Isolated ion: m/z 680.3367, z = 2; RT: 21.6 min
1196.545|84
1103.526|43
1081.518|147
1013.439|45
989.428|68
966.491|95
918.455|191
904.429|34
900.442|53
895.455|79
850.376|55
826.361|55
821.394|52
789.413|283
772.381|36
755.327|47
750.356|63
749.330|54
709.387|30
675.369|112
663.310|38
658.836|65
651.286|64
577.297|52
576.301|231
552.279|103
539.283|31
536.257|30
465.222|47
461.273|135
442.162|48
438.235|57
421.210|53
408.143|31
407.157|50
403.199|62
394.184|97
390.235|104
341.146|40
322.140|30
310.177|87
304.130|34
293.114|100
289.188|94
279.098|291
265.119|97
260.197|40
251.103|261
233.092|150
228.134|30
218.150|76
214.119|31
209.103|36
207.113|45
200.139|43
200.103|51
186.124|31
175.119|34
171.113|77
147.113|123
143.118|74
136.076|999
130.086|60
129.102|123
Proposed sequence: [+43.0058]-GGVHAADVATQYK (prob. 0.80) / something else (prob. 0.20)
Neutral mass: 1358.659 Da
Peaks accounted for: 129.102: y1-H2O, 130.086: y1-NH3, 136.076: imm. Y, 147.113: y1, 310.177: y2, 394.184: b4, 421.210: y3-NH3, 438.235: y3, 465.222: b5, 536.257: b6, 539.283: y4, 552.279: y10 2+, 651.286: b7, 709.387: y6, 750.356: b8, 821.394: b9, 895.455: y8, 904.429: b10-H2O, 966.491: y9, 1196.545: b12-NH3

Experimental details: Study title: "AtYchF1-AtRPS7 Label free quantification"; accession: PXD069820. The sample was taken from Arabidopsis thaliana. The sample: material: whole seedlings; time: 11 days old. Digestion enzyme: trypsin. Spectra were recorded on Orbitrap Fusion Lumos using HCD fragmentation.